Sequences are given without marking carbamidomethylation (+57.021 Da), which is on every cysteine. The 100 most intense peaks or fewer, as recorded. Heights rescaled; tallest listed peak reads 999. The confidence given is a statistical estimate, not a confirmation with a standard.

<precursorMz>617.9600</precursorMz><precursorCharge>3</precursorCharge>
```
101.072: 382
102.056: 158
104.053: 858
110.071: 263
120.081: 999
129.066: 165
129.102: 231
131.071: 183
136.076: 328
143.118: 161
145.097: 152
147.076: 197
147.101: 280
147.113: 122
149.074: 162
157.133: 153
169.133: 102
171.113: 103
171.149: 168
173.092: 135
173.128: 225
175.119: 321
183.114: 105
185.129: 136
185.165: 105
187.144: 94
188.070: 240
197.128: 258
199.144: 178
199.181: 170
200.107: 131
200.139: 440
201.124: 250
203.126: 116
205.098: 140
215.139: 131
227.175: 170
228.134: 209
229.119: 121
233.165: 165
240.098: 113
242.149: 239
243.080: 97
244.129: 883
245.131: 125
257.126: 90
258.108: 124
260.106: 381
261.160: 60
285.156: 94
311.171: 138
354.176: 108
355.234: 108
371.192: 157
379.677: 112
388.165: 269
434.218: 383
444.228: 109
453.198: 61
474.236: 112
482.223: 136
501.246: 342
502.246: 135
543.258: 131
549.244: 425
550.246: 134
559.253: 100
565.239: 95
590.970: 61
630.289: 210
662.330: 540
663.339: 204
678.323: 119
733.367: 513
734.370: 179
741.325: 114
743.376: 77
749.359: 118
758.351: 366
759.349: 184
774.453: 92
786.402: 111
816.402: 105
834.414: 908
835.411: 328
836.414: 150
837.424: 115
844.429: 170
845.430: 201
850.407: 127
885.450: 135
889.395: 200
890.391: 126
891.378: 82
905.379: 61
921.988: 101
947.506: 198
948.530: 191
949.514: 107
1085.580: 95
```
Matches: {"MQQLEQM[Oxidation]LTALDQMR": "99%"}
PTMs: oxidation on M7
Formula: C75H130N22O26S3
Precursor error: -5.8 ppm
Backbone bonds with an ion: 12 of 14
Source protein: Signal transducer and activator of transcription 3 (STAT3, P40763)
Protein positions: 200-214
Taxon: Homo sapiens
Order taken from the database: M1-Q2, Q13-M14
Identified fragments: y7+ 834.414 | imm. M 104.053 | y5+ 662.330 | y6+ 733.367 | y4+ 549.244 | y3+ 434.218 | imm. Q 101.072 | b2+ 260.106 | b6+ 758.351 | b4+ 501.246 | y7+ iso1 835.411 | y1+ 175.119 | b3+ 388.165 | b5+ 630.289 | y5+ iso1 663.339 | y8+ 947.506 | b6+ iso1 759.349 | y6+ iso1 734.370 | imm. E 102.056 | internal-QLE 371.192 | y7+ iso2 836.414 | b4+ iso1 502.246 | y4+ iso1 550.246 | y7+ iso3 837.424 | b6-NH3+ 741.325 | y7-H2O+ 816.402 | b2-NH3+ 243.080 | b7+ 905.379

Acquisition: This one is from Homo sapiens. Sample details: material: prostate tissue, formalin-fixed paraffin-embedded; method: Super-SILAC spike-in standard, SAX fractionation, Q Exactive; extract: whole cell protein extract, FASP digest. Enzymatic digestion was performed using trypsin. Tandem mass spectra were obtained by HCD.